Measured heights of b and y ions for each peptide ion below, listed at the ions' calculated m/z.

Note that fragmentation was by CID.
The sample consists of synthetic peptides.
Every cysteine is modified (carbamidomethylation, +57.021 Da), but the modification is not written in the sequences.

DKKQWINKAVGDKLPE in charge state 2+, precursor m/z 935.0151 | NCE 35
358.1973  1 y3
414.7267  2 y8²⁺
486.2922  4 y4
500.2827  2 b4
606.3484  1 b10²⁺
658.3406  4 y6
686.3621  2 b5
692.3726  4 b12²⁺
749.4066  2 y13²⁺
756.4201  8 b13²⁺
757.4091  8 y7
799.4461  8 b6
812.9621  100 b14²⁺
828.4462  4 y8
861.4885  20 b15²⁺
877.5016  20 y15²⁺
913.4890  4 b7
956.5411  1 y9
1041.5840  3 b8
1070.5841  4 y10
1112.6211  2 b9
1183.6681  2 y11
1211.6896  7 b10
1268.7109  1 b11
1369.7474  2 y12
1383.7379  7 b12
1511.8329  2 b13
1624.9170  3 b14
1625.9010  5 y14

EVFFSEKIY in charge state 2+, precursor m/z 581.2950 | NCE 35
182.0812  58 y1
229.1183  19 b2
295.1652  28 y2
376.1867  15 b3
393.7053  6 y6²⁺
423.2602  32 y3
434.2160  8 b7²⁺
467.2395  42 y7²⁺
490.7580  46 b8²⁺
516.7737  4 y8²⁺
523.2551  15 b4
552.3028  40 y4
610.2871  8 b5
639.3348  100 y5
739.3297  8 b6
786.4033  58 y6
867.4247  29 b7
933.4716  72 y7
980.5088  85 b8

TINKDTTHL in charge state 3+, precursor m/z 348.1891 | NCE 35
215.1390  10 b2
286.6556  2 b5²⁺
370.2085  1 y3
414.7141  100 y7²⁺
456.2327  5 b8²⁺
457.2769  1 b4
471.2562  22 y4
586.2831  2 y5